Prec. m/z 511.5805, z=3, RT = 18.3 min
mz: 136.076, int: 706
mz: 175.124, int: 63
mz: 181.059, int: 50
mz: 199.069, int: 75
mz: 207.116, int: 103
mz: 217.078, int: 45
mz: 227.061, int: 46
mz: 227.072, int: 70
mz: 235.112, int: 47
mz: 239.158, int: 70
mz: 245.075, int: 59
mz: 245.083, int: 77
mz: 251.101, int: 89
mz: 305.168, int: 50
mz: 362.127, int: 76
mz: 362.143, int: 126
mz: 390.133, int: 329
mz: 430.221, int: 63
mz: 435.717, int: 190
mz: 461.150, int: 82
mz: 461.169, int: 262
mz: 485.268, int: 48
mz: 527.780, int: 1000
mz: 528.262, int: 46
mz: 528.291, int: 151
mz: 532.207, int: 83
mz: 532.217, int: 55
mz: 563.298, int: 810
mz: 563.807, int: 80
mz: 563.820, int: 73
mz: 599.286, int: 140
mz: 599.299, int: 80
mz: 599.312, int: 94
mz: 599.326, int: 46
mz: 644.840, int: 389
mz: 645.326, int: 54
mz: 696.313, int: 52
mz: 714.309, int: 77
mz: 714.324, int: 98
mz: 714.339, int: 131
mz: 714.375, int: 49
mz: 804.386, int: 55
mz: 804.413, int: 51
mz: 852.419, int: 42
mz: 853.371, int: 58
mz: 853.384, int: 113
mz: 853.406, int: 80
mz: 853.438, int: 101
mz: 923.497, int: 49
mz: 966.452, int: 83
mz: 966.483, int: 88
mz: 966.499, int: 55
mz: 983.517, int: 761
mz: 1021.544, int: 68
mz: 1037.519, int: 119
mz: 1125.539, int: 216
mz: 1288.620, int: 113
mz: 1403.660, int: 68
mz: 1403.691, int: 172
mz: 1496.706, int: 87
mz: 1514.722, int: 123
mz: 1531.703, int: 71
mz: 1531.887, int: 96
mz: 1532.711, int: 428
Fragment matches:
- y1, 175.124
- y3, 485.268
- y4, 599.299
- y5, 714.324
- y6^2+, 435.717
- y7, 983.517
- y8^2+, 527.780
- y9, 1125.539
- y9^2+, 563.298
- y10, 1288.620
- y10^2+, 644.840
- y10^3+, 430.221
- y11, 1403.660
- b2, 245.075
- y2-17, 305.168
- y5-18, 696.313
- y6-18, 852.419
- y6-17, 853.406
- y7-17, 966.483
- y8-17, 1037.519
- b2-18, 227.061
- b3-18, 390.133
- b4-18, 461.169
- b5-18, 532.207
- a2, 217.078
- precursor, 1532.711
- int. YA-28, 207.116
- int. YA, 235.112
- imm Y, 136.076
- y8^2+ iso1, 528.291
- y9^2+ iso1, 563.807
Leading candidate: EDYAAIRDNYFR 0.99
Modifications: none
Formula: C68H97N19O22
Calculated monoisotopic mass: 1531.7056 Da
Mass error: +9.2 ppm
Bond coverage: 10 of 11
Order taken from the database: Y10-F11

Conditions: Sample source (organism): Homo sapiens. HLA-DQ-bound peptides were purified with an HLA-DQ-specific antibody from 16 HLA-homozygous B lymphoblastoid cell lines covering 14 frequent HLA-DQ molecules. The data were used to train and evaluate a peptide presentation predictor and to test whether trans-only HLA-DQ alpha/beta variants contribute to the HLA-DQ immunopeptidome. Each cell line's eluate was fractionated by reversed-phase HPLC, and each fraction was run separately. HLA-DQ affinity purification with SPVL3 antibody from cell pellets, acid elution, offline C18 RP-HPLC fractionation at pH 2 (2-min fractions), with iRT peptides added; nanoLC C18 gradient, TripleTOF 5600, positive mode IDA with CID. Conditions of this sample: run type: fraction series; strain: IHW09063; material: HLA-homozygous B lymphoblastoid cells; medium: RPMI with 15% fetal bovine serum and sodium pyruvate; extract: HLA-DQ-bound peptides (SPVL3 antibody affinity eluate); fraction: RP-HPLC fraction 20. Data were acquired on peptides that had not been treated with a protease. Measured on TripleTOF 5600.